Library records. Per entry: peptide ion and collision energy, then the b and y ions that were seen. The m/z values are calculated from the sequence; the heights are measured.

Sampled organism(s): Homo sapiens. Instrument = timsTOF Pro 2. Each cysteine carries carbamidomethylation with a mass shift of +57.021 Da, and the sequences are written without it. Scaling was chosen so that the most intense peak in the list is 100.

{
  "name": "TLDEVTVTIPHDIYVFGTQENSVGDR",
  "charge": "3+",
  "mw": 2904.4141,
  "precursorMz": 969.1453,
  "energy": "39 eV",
  "peakList": [[330.166, 37.0, "b3"], [347.167, 62.5, "y3"], [446.236, 34.3, "y4"], [452.710, 100.0, "y8(2+)"], [459.209, 30.1, "b4"], [503.233, 10.0, "y9(2+)"], [533.268, 30.6, "y5"], [558.277, 52.1, "b5"], [605.278, 38.4, "y11(2+)"], [647.311, 10.5, "y6"], [654.813, 37.5, "y12(2+)"], [659.325, 32.9, "b6"], [758.393, 36.1, "b7"], [776.353, 30.1, "y7"], [799.409, 79.4, "b14(2+)"], [904.412, 58.0, "y8"], [967.456, 59.8, "y17(2+)"], [1005.460, 26.9, "y9"], [1023.998, 43.4, "y18(2+)"], [1062.481, 4.1, "y10"], [1074.521, 34.3, "y19(2+)"], [1130.063, 12.8, "b20(2+)"], [1174.579, 55.3, "y21(2+)"], [1209.549, 25.1, "y11"], [1308.645, 15.1, "b24(2+)"], [1346.148, 35.2, "y24(2+)"], [1434.747, 37.5, "b13"]]
}

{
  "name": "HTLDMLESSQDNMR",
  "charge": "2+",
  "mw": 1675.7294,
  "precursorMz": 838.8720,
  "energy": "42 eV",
  "peakList": [[420.202, 60.3, "y3"], [598.265, 25.1, "b5"], [663.288, 34.2, "y5"], [711.349, 51.3, "b6"], [750.320, 77.4, "y6"], [837.352, 62.8, "y7"], [840.392, 45.2, "b7"], [927.424, 30.7, "b8"], [966.395, 100.0, "y8"], [1079.479, 46.7, "y9"], [1210.519, 34.2, "y10"]]
}

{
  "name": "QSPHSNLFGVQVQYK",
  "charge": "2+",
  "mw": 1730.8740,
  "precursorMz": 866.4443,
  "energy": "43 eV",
  "peakList": [[310.176, 89.6, "y2"], [438.235, 86.6, "y3"], [537.242, 57.5, "b5"], [537.303, 100.0, "y4"], [651.284, 49.2, "b6"], [665.362, 40.3, "y5"], [764.369, 76.9, "b7"], [821.452, 41.8, "y7"], [911.437, 63.4, "b8"], [968.520, 54.5, "y8"], [1067.527, 53.7, "b10"], [1081.604, 75.4, "y9"], [1195.647, 29.1, "y10"]]
}

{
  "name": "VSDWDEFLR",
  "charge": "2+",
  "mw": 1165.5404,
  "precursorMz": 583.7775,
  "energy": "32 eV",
  "peakList": [[435.271, 100.0, "y3"], [564.314, 80.3, "y4"], [679.341, 51.6, "y5"], [865.420, 34.4, "y6"], [980.447, 51.0, "y7"], [1067.479, 37.6, "y8"]]
}

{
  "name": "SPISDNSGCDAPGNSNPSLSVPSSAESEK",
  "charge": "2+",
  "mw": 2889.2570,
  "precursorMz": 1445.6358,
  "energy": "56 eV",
  "peakList": [[363.187, 100.0, "y3"], [650.299, 32.6, "y6"], [701.310, 75.6, "b7"], [834.384, 55.4, "y8"], [1020.484, 33.7, "y10"], [1033.389, 35.2, "b10"], [1104.426, 39.4, "b11"], [1317.653, 28.0, "y13"], [1372.543, 19.7, "b14"]]
}

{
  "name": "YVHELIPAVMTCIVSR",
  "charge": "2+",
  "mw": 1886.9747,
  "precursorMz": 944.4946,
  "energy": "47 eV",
  "peakList": [[400.198, 100.0, "b3"], [529.241, 48.4, "b4"], [634.334, 6.3, "y5"], [642.325, 52.8, "b5"], [755.409, 57.9, "b6"], [923.499, 62.3, "b8"], [965.491, 71.0, "y8"], [1133.581, 57.2, "y10"], [1246.665, 72.9, "y11"], [1254.655, 96.2, "b11"]]
}

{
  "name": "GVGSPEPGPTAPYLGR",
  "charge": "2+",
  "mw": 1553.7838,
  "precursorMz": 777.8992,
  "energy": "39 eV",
  "peakList": [[301.151, 44.3, "b4"], [345.224, 17.3, "y3"], [398.203, 58.0, "b5"], [527.246, 30.3, "b6"], [605.341, 32.9, "y5"], [624.299, 15.6, "b7"], [676.378, 23.8, "y6"], [681.320, 22.8, "b8"], [777.425, 39.4, "y7"], [778.373, 26.7, "b9"], [874.478, 17.9, "y8"], [879.421, 20.8, "b10"], [931.500, 39.4, "y9"], [950.458, 13.4, "b11"], [1028.552, 100.0, "y10"], [1157.595, 25.1, "y11"], [1210.574, 25.1, "b13"], [1254.648, 16.0, "y12"], [1398.701, 24.1, "y14"]]
}

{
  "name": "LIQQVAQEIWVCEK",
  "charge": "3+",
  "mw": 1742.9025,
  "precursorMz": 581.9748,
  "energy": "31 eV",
  "peakList": [[436.186, 81.0, "y3"], [483.293, 59.5, "b4"], [535.254, 40.0, "y4"], [582.361, 24.5, "b5"], [653.398, 38.5, "b6"], [721.334, 100.0, "y5"], [781.457, 47.5, "b7"], [834.418, 31.0, "y6"], [910.499, 37.0, "b8"], [963.460, 55.5, "y7"], [1023.583, 36.0, "b9"], [1091.519, 21.5, "y8"], [1162.556, 27.5, "y9"]]
}

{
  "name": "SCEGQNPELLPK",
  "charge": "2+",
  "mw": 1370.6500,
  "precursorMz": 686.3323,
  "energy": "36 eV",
  "peakList": [[244.166, 100.0, "y2"], [357.250, 68.4, "y3"], [377.113, 89.5, "b3"], [470.334, 93.0, "y4"], [676.236, 72.8, "b6"], [696.429, 82.5, "y6"], [810.472, 66.7, "y7"], [995.552, 84.2, "y9"], [1015.415, 43.0, "b9"], [1128.499, 71.0, "b10"]]
}

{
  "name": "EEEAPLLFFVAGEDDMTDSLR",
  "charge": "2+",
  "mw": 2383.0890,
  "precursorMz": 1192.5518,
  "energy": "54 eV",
  "peakList": [[388.135, 72.1, "b3"], [459.172, 37.2, "b4"], [556.225, 98.8, "b5"], [669.309, 47.7, "b6"], [722.350, 34.9, "y6"], [782.393, 100.0, "b7"], [929.461, 45.3, "b8"], [952.404, 26.7, "y8"], [1076.530, 64.6, "b9"], [1138.468, 66.8, "y10"], [1209.505, 37.8, "y11"]]
}

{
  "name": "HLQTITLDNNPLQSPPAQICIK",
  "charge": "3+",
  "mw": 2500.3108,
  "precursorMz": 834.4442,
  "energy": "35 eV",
  "peakList": [[463.760, 69.3, "y8(2+)"], [507.276, 11.8, "y9(2+)"], [533.312, 78.0, "y4"], [575.796, 100.0, "b10(2+)"], [593.341, 56.4, "b5"], [624.323, 45.2, "b11(2+)"], [676.374, 62.4, "y12(2+)"], [680.865, 89.3, "b12(2+)"], [694.388, 55.9, "b6"], [732.407, 47.9, "y6"], [788.410, 64.5, "b14(2+)"], [922.499, 38.2, "b8"], [926.513, 30.6, "y8"], [1013.545, 18.3, "y9"], [1036.542, 6.5, "b9"], [1141.603, 28.5, "y10"], [1351.740, 51.1, "y12"]]
}

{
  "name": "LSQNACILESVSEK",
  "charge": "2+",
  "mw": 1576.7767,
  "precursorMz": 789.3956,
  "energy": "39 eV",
  "peakList": [[363.187, 63.5, "y3"], [443.225, 80.2, "b4"], [462.256, 80.2, "y4"], [514.262, 51.6, "b5"], [549.288, 100.0, "y5"], [674.293, 31.7, "b6"], [678.330, 62.7, "y6"], [787.377, 42.8, "b7"], [791.415, 44.4, "y7"], [904.499, 86.5, "y8"], [1064.529, 91.3, "y9"], [1135.566, 49.2, "y10"], [1249.609, 46.0, "y11"]]
}

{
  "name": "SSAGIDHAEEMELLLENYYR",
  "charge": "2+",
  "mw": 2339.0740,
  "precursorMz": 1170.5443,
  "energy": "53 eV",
  "peakList": [[501.246, 63.0, "y3"], [615.289, 89.7, "y4"], [739.337, 62.3, "b8"], [857.415, 48.6, "y6"], [868.380, 67.1, "b9"], [970.499, 85.6, "y7"], [997.422, 100.0, "b10"]]
}